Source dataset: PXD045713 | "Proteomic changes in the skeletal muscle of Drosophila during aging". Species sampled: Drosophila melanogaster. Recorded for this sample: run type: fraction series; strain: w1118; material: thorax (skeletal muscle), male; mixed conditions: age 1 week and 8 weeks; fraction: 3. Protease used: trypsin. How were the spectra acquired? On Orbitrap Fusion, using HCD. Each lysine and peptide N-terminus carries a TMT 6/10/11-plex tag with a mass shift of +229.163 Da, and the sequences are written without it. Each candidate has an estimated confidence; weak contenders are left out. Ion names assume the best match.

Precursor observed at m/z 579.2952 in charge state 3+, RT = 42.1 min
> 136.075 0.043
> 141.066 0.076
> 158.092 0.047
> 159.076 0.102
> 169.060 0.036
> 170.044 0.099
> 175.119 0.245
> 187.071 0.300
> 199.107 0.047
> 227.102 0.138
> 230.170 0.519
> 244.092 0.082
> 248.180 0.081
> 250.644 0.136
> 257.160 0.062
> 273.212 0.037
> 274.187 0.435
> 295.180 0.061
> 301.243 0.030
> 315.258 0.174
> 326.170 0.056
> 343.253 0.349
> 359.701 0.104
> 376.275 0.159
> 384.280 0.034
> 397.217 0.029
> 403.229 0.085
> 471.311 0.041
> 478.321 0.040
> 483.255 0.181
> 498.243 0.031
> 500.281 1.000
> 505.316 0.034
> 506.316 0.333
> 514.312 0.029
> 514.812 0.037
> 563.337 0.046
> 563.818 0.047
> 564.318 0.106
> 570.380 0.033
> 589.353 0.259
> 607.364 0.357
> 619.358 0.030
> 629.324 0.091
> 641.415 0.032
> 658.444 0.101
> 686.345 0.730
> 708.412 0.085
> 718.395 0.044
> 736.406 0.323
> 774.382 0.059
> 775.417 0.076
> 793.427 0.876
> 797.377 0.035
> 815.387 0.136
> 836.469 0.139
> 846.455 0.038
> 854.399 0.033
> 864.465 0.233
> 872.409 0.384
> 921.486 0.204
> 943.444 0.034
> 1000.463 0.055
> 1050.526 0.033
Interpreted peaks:
mz,ion
175.119,y1 +R
274.187,y2 +V
403.229,y3 +E
500.281,y4 +P
250.644,y4++
629.324,y5 +E
686.345,y6 +G
815.387,y7 +E
872.409,y8 +G
943.444,y9 +A
1000.463,y10 +G
343.253,b1 +I
506.316,b2 +Y
607.364,b3 +T
736.406,b4 +E
793.427,b5 +G
864.465,b6 +A
921.486,b7 +G
1050.526,b8 +E
158.092,y1-NH3
257.160,y2-NH3
483.255,y4-NH3
797.377,y7-H2O
854.399,y8-H2O
589.353,b3-H2O
718.395,b4-H2O
775.417,b5-H2O
846.455,b6-H2O
315.258,a1
478.321,a2
708.412,a4
836.469,a6
159.076,internal EG-CO
169.060,internal EG-H2O
187.071,internal EG
199.107,internal EP-CO
227.102,internal EP
244.092,internal GEG
326.170,internal PEV
136.075,imm Y
230.170,tag ion
Ranked matches:
#1 IYTEGAGEGEPEVR (prob. 99%)
Monoisotopic mass: 1734.8627 Da; Mass error: +0.6 ppm; Intensity explained: 87%; Backbone bonds with an ion: 13 of 13; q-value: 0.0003; Protein: Filamin-A (cher, Q9VEN1); Protein positions: 478-491; Species: Drosophila melanogaster; Observed mass: 1734.864 Da; Order not shown by the fragments: none